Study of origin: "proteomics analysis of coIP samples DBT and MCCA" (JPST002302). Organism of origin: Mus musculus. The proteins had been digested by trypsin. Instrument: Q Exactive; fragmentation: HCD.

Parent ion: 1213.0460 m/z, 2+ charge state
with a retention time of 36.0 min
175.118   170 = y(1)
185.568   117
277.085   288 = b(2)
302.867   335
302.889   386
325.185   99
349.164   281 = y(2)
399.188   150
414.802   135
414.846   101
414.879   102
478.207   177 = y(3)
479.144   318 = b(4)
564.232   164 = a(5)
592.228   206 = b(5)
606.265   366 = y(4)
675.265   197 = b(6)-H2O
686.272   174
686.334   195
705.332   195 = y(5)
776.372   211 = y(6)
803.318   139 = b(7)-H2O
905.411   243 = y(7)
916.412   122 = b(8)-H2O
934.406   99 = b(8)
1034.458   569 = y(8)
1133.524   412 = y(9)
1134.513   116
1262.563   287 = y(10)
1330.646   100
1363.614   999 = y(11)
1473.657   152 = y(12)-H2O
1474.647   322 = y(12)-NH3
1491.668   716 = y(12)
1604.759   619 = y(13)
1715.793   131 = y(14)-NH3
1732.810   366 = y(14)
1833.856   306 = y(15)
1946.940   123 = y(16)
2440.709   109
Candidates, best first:
1) M(ox)ESDLTQLQTEVEEAVQEC(pam)R | very likely, 90%
Molecular formula: C97H161N27O41S2
Monoisotopic mass: 2424.0785 Da
Mass error: -0.4 ppm
Explained intensity: 79%
Cleavages seen: 17 of 19
Protein's organism: Mus musculus
Neutral mass: 2424.077 Da